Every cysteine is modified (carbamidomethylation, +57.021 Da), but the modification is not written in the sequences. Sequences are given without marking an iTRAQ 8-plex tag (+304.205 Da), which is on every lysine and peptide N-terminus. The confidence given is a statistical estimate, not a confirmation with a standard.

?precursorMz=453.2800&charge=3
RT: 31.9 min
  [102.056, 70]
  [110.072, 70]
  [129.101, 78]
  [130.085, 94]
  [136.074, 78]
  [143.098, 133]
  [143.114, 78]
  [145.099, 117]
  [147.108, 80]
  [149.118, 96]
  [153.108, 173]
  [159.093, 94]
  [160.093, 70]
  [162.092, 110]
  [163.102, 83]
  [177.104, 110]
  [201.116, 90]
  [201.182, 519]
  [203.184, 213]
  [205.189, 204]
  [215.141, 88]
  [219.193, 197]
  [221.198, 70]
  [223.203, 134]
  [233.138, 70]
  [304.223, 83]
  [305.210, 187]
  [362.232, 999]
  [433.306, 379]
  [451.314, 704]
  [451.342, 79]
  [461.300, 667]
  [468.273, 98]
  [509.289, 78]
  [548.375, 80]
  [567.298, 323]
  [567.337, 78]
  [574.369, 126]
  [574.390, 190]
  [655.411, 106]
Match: GVLEGFK - highly likely, 95%
Molecular formula: C49[13C]14H104N14[15N]2O16 | Protein: Transforming acidic coiled-coil-containing protein C-terminal domain-containing protein (TACC1, A0ABI7ZDI5) | Residues: 708-714 | Taxon: Felis catus | Residues the ladder does not order: G5-F6
Matched peaks: 305.210: cleaved tag; 362.232: b1+; 433.306: a2+; 451.314: y1+; 461.300: b2+; 574.390: b3+; 655.411: y3+

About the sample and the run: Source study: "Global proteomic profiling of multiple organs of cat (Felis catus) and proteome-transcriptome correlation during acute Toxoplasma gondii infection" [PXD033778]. Organism of origin: Felis catus. Recorded for this sample: time: 7 days post-infection. Protein digestion was performed with trypsin. Instrument = TripleTOF 5600.